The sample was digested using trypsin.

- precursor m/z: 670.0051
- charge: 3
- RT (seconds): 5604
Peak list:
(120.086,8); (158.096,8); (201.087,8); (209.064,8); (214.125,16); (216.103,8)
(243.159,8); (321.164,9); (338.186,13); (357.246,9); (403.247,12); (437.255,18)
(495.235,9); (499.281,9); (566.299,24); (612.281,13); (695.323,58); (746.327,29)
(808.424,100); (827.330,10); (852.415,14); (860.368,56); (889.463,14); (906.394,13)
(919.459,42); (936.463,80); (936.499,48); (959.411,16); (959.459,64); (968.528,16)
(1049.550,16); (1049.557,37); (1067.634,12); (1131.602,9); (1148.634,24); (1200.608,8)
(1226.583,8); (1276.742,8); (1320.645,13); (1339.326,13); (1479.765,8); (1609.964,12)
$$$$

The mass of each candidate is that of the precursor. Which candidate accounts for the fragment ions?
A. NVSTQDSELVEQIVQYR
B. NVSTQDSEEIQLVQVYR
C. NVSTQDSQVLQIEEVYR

Select C (NVSTQDSQVLQIEEVYR).

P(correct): 99%
Fragment matches:
m/z 338.186: y2
m/z 437.255: y3
m/z 566.299: y4
m/z 695.323: y5
m/z 808.424: y6
m/z 936.463: y7
m/z 1049.557: y8
m/z 1148.634: y9
m/z 860.368: b8
m/z 959.459: b9
m/z 1200.608: b11
m/z 158.096: y1-17
m/z 321.164: y2-17
m/z 919.459: y7-17
m/z 1131.602: y9-17